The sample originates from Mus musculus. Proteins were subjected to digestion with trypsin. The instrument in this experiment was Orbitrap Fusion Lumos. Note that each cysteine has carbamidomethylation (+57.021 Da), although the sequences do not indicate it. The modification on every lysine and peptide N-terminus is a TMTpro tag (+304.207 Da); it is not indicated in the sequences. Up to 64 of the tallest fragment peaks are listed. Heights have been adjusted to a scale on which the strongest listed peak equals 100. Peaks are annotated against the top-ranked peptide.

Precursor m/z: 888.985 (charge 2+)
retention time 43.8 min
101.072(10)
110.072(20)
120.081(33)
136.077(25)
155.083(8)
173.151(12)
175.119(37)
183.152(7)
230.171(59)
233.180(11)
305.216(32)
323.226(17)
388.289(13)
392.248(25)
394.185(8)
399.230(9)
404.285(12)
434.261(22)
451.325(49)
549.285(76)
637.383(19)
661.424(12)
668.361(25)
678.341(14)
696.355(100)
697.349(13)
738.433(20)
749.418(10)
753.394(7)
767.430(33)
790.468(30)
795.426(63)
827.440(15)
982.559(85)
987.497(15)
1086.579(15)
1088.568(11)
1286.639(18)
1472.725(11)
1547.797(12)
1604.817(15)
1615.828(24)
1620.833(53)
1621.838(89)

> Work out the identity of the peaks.
696.36 (b3), 982.56 (y6), 549.29 (b2), 795.43 (b4), 451.33 (y1), 767.43 (a4), 120.08 (imm(F)), 305.22 (intact tag), 668.36 (a3), 434.26 (b1), 738.43 (y4), 637.38 (y3), 678.34 (b3-H2O)

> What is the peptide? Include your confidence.
EDFVPFTGEK
Estimated confidence: 0.90
Close rivals: none found

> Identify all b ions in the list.
b1, b2, b3 and b4.

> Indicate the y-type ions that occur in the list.
y1, y3, y4 and y6.

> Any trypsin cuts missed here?
Zero.

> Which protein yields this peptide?
Tropomodulin-2 (Tmod2, Q9JKK7), residues 84 to 93.